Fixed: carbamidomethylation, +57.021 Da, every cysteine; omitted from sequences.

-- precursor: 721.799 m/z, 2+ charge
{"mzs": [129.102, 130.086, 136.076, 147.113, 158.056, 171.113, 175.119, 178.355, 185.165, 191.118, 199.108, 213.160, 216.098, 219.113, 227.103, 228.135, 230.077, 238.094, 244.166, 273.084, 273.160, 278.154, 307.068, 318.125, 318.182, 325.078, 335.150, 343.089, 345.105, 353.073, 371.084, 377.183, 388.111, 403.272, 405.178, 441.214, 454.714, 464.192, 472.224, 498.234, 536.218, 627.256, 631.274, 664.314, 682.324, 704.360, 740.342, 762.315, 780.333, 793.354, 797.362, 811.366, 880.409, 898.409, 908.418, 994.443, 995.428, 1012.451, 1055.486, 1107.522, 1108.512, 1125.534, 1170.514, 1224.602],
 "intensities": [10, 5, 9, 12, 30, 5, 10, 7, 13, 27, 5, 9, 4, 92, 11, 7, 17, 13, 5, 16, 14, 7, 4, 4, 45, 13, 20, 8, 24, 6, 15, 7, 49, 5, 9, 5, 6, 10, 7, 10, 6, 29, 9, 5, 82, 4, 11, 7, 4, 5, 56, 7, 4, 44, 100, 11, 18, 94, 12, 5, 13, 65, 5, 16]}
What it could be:
1) [Carbamyl]-NDDFPEPSGYMK | 0.85
Modified residues: carbamylation on the N-terminus; Backbone bonds with an ion: 10 of 11; Measured neutral mass: 1441.583 Da
Assigned peaks:
129.102: y1-H2O
130.086: y1-NH3
136.076: immonium Y
147.113: y1
158.056: b1
273.084: b2
278.154: y2
371.084: b3-NH3
388.111: b3
405.178: int. PSGY
441.214: y3
454.714: y8 2+
498.234: y4
536.218: int. PSGYM
631.274: int. PEPSGY
664.314: y6-H2O
682.324: y6
793.354: y7-H2O
811.366: y7
908.418: y8
1055.486: y9
1170.514: y10

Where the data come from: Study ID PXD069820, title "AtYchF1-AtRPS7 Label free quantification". The biological material was derived from Arabidopsis thaliana. Conditions of this sample: material: whole seedlings; time: 11 days old. The proteins underwent trypsin digestion. Spectra were recorded on Orbitrap Fusion Lumos using HCD fragmentation.